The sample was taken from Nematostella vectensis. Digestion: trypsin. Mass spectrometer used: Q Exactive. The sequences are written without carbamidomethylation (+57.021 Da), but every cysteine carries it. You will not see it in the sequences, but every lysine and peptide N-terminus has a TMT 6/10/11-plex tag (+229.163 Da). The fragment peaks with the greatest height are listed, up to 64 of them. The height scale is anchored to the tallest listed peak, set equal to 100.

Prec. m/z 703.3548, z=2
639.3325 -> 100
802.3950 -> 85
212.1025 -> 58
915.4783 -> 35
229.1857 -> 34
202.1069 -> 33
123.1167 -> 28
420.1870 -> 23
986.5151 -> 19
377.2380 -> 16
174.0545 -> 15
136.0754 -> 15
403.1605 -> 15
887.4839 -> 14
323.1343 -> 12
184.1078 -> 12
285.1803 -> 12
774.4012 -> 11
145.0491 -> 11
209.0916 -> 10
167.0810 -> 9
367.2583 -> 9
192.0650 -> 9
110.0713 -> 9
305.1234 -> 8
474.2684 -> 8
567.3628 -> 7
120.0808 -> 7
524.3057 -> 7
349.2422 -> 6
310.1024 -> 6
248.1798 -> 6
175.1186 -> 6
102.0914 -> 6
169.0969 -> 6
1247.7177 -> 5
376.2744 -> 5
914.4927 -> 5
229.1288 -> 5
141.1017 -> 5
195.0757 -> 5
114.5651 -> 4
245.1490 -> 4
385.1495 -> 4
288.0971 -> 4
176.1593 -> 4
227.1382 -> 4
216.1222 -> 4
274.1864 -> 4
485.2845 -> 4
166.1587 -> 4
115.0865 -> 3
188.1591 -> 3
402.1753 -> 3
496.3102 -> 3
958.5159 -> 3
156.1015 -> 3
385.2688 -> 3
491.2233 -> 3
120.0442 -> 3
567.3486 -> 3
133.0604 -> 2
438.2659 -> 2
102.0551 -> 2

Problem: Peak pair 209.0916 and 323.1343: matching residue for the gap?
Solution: Peak-to-peak difference 114.0427; matches asparagine (N), residue mass 114.0429.

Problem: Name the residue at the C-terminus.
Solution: W, that is, tryptophan.

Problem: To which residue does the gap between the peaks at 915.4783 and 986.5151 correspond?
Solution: The difference is 71.0368, which corresponds to alanine (A), residue mass 71.0371.

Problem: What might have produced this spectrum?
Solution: FFDYIAPNW(kyn)
Reliability: fairly high
Alternatives: nothing close

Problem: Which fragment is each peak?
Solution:
y1 209.09
y2 323.13
y3 420.19
y4 491.22
b1 377.24
b2 524.31
b3 639.33
b4 802.40
b5 915.48
b6 986.52
y2-H2O 305.12
y3-H2O 402.18
y3-NH3 403.16
a1 349.24
a2 496.31
a4 774.40
a5 887.48
a6 958.52
int(AP-CO) 141.10
int(AP) 169.10
int(PN-CO) 184.11
int(PN) 212.10
imm. F 120.08
imm. Y 136.08